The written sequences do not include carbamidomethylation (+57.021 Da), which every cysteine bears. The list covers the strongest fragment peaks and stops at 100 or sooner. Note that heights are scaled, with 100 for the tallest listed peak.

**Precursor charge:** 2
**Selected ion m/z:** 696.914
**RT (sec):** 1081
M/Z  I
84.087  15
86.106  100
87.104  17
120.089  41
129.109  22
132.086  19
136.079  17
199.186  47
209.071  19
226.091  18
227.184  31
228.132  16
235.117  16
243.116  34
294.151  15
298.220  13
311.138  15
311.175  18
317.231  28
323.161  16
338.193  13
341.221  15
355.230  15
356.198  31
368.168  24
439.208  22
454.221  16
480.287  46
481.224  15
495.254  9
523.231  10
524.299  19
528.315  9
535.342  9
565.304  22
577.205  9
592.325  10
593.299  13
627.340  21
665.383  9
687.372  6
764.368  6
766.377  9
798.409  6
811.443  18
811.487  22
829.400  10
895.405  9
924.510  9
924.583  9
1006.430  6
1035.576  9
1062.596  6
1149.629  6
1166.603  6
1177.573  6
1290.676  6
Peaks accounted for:
136.079 → immonium Y
199.186 → a2
227.184 → b2
298.220 → internal ILA
317.231 → y3
341.221 → b3
356.198 → internal LNQ
368.168 → internal FYG
439.208 → internal AFYG
480.287 → y4
627.340 → y5
811.487 → y7
924.583 → y8
1035.576 → y9-17
1149.629 → y10-17
Possible identities:
  LLNQILAFYGLK (99%)
Chemical formula: C68H109N15O16; Intensity explained: 34%; Precursor neutral mass: 1391.813 Da

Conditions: Protein cleavage by trypsin.